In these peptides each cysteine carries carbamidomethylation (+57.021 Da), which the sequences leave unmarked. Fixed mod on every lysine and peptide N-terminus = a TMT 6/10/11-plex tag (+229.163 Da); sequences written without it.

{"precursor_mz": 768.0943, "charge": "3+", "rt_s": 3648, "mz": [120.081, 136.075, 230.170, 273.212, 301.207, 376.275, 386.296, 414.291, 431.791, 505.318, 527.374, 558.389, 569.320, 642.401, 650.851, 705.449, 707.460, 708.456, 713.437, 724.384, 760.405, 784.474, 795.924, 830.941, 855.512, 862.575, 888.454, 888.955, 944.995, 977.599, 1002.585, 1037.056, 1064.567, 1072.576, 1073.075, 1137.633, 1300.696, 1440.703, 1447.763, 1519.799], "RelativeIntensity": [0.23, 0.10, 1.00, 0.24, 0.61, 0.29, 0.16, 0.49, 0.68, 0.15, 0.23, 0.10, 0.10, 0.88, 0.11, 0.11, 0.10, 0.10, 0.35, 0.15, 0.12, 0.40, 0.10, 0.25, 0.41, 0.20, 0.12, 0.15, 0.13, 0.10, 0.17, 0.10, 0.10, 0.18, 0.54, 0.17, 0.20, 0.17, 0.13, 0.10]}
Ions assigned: 376.275 [y1 +K], 505.318 [y2 +E], 862.575 [y3 +K], 431.791 [y3^2], 977.599 [y4 +D], 1137.633 [y5 +C], 569.320 [y5^2], 1300.696 [y6 +Y], 650.851 [y6^2], 1447.763 [y7 +F], 724.384 [y7^2], 830.941 [y10^2 +AAA], 888.454 [y11^2 +D], 944.995 [y12^2 +L], 301.207 [b1 +A], 414.291 [b2 +L], 527.374 [b3 +L], 642.401 [b4 +D], 713.437 [b5 +A], 784.474 [b6 +A], 855.512 [b7 +A], 1002.585 [b8 +F], 1440.703 [b11 +YCD], 273.212 [a1], 386.296 [a2], 120.081 [imm. F], 136.075 [imm. Y], 230.170 [cleaved tag], 888.955 [y11^2+i]
Proposed sequence: ALLDAAAFYCDKEK (confident)
Modified residues: only the fixed ones
Formula: C96[13C]12H171N20[15N]3O29S
Explained intensity: 84%
Cleavages seen: 13 of 13
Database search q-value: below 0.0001
Protein match: Formimidoyltransferase-cyclodeaminase (Ftcd, Q91XD4)
Taxon: Mus musculus
Residues the ladder does not order: none

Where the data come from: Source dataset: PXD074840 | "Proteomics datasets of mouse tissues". Sample source (organism): Mus musculus. The sample: strain: C57BL/6N; sex: male and female mixed in TMT set. Protease used: trypsin. Spectra from Orbitrap Exploris 240, fragmentation method HCD.